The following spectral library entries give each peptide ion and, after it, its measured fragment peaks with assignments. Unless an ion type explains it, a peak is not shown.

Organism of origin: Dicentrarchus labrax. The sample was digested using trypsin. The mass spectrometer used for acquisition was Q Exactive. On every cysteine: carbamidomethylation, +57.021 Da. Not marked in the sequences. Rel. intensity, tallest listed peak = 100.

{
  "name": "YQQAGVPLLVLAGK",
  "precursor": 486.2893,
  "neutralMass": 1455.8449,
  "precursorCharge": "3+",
  "m_z": [101.0713, 129.1024, 130.0863, 136.0757, 147.1127, 183.1491, 185.1286, 185.1650, 186.1237, 200.1032, 204.1342, 211.1441, 213.1595, 227.1750, 228.1344, 257.1241, 275.1019, 275.1711, 292.1292, 324.2277, 326.2436, 356.1929, 388.2552, 397.2805, 403.1607, 405.7756, 420.1875, 423.2972, 491.2250, 531.2192, 536.3808, 548.2468, 600.4073, 619.3198, 629.3021, 630.2882, 647.3137, 713.4905, 810.5448, 857.4492],
  "h": [12, 38, 15, 57, 20, 76, 5, 11, 10, 7, 48, 54, 31, 7, 9, 14, 7, 52, 34, 29, 21, 6, 62, 9, 8, 28, 27, 18, 6, 7, 6, 22, 100, 7, 8, 7, 29, 43, 42, 8],
  "label": ["immonium Q", "y1-H2O", "y1-NH3", "immonium Y", "y1", "int. PL-CO", "int. LA", "int. LV-CO", "y2-H2O", "int. QA", "y2", "int. PL", "int. LV", "int. LL", "int. AGV", "int. QQ", "b2-NH3", "y3", "b2", "int. PLL", "int. LLV", "int. QAGV", "y4", "int. LVLA", "b3-NH3", "y8++", "b3", "int. VPLL", "b4", "b5-NH3", "int. PLLVL", "b5", "y6", "a6", "b6-H2O", "b6-NH3", "b6", "y7", "y8", "b8"]
}
Estimated probability: 99%

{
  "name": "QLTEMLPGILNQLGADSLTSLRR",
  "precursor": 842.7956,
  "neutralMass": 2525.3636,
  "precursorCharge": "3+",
  "m_z": [175.1190, 197.1285, 213.0869, 214.1550, 215.1388, 224.1393, 225.1234, 231.0975, 242.1497, 268.1653, 325.1868, 326.1713, 343.1973, 362.1376, 381.2495, 416.7533, 454.2296, 455.2127, 472.2408, 495.2944, 585.2698, 586.2571, 603.2799, 623.3510, 698.3530, 715.8862, 772.4269, 815.4779, 832.4998, 836.7908, 857.4829, 897.0089, 897.5002, 906.0100, 962.5533, 1028.0736, 1058.5615, 1075.5865, 1084.0837, 1092.5948, 1134.6136, 1143.1183, 1171.6385, 1199.6648, 1200.1653],
  "h": [11, 17, 5, 25, 2, 10, 5, 13, 11, 7, 6, 12, 4, 9, 2, 7, 6, 20, 3, 3, 8, 5, 3, 3, 8, 3, 6, 3, 20, 7, 5, 2, 10, 100, 17, 16, 6, 3, 3, 15, 3, 40, 3, 2, 4],
  "label": ["y1", "int. LT-H2O", "int. TE-H2O", "a2", "int. LT", "b2-H2O", "b2-NH3", "int. TE", "b2", "int. LPG", "b3-H2O", "b3-NH3", "b3", "int. TEM", "int. LPGI", "y7++", "b4-H2O", "b4-NH3", "b4", "int. PGILN", "b5-H2O", "b5-NH3", "b5", "int. PGILNQ", "b6-H2O", "y13++", "y14++", "y7-NH3", "y7", "precursor-H2O+++", "y16++", "y17-H2O++", "y17-NH3++", "y17++", "y18++", "y19++", "y10-NH3", "y10", "y20-NH3++", "y20++", "y21-NH3++", "y21++", "y11-NH3", "y22++", "y22++ 13C"]
}
Estimated probability: 99%

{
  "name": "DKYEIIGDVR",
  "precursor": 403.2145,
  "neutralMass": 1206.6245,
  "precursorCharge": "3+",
  "m_z": [84.0450, 84.0814, 86.0970, 102.0554, 136.0756, 158.0925, 175.1189, 226.1185, 244.1295, 257.1608, 274.1870, 293.1132, 389.1813, 389.2159, 406.1962, 407.1947, 446.2356, 518.2253, 536.2347, 559.3179, 631.3072, 649.3177],
  "h": [3, 11, 100, 2, 6, 3, 20, 3, 4, 3, 72, 4, 4, 2, 2, 2, 29, 3, 11, 8, 3, 5],
  "label": ["immonium E-H2O", "immonium K-NH3", "immonium L/I", "immonium E", "immonium Y", "y1-NH3", "y1", "b2-H2O", "b2", "y2-NH3", "y2", "int. YE", "b3-H2O", "y3", "int. YEI", "b3", "y4", "b4-H2O", "b4", "y5", "b5-H2O", "b5"]
}
Estimated probability: 99%

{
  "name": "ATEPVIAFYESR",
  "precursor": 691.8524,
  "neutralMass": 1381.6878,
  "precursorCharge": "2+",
  "m_z": [102.0554, 120.0808, 136.0755, 145.0972, 155.0816, 173.0920, 175.1188, 262.1507, 284.1235, 310.2120, 554.2563, 701.3244, 772.3604, 885.4456, 984.5164, 1081.5696],
  "h": [44, 34, 33, 32, 42, 30, 27, 29, 21, 17, 21, 47, 100, 84, 27, 70],
  "label": ["immonium E", "immonium F", "immonium Y", "a2", "b2-H2O", "b2", "y1", "y2", "b3-H2O", "int. PVI", "y4", "y5", "y6", "y7", "y8", "y9"]
}
Estimated probability: 99%

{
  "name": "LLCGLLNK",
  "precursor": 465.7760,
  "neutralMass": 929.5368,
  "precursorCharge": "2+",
  "m_z": [84.0813, 86.0970, 129.1023, 130.0863, 133.0430, 147.1127, 199.1804, 218.0592, 227.1751, 228.1343, 243.1450, 244.1290, 261.1555, 274.1218, 284.1965, 331.1430, 352.6912, 374.2394, 416.2314, 444.2271, 487.3235, 544.3451, 687.3486, 704.3749, 817.4578],
  "h": [6, 100, 11, 4, 10, 7, 43, 4, 8, 1, 1, 3, 12, 2, 1, 19, 2, 6, 2, 3, 2, 8, 2, 13, 2],
  "label": ["immonium K-NH3", "immonium L/I", "y1-H2O", "y1-NH3", "immonium C(cam)", "y1", "a2", "int. CG", "b2", "int. LN", "y2-H2O", "y2-NH3", "y2", "int. LC", "int. GLL", "int. LCG", "y6++", "y3", "a4", "b4", "y4", "y5", "y6-NH3", "y6", "y7"]
}
Estimated probability: 99%

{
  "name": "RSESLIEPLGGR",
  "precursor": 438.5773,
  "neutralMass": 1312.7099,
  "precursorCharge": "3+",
  "m_z": [102.0553, 112.0872, 158.0924, 173.1284, 175.1188, 183.1492, 201.1234, 211.1440, 215.1390, 232.1403, 243.1336, 250.1528, 272.1351, 289.1616, 373.1836, 385.2188, 402.2456, 432.2198, 442.2038, 460.2144, 482.2706, 499.2984, 545.3038, 555.2886, 573.2985, 610.3300, 628.3403, 658.3873, 686.3821, 741.4256, 787.4305, 815.4245],
  "h": [31, 4, 7, 13, 14, 17, 6, 5, 4, 3, 4, 19, 5, 32, 4, 3, 26, 3, 6, 20, 6, 100, 38, 4, 78, 12, 17, 22, 34, 3, 11, 14],
  "label": ["immonium E", "immonium R-NH3", "y1-NH3", "int. SL-CO", "y1", "int. PL-CO", "int. SL", "int. PL", "int. IE-CO", "y2", "int. IE", "y5++", "y3-NH3", "y3", "b3", "y4-NH3", "y4", "a4", "b4-H2O", "b4", "y5-NH3", "y5", "a5", "b5-H2O", "b5", "y6-H2O", "y6", "a6", "b6", "y7", "a7", "b7"]
}
Estimated probability: 99%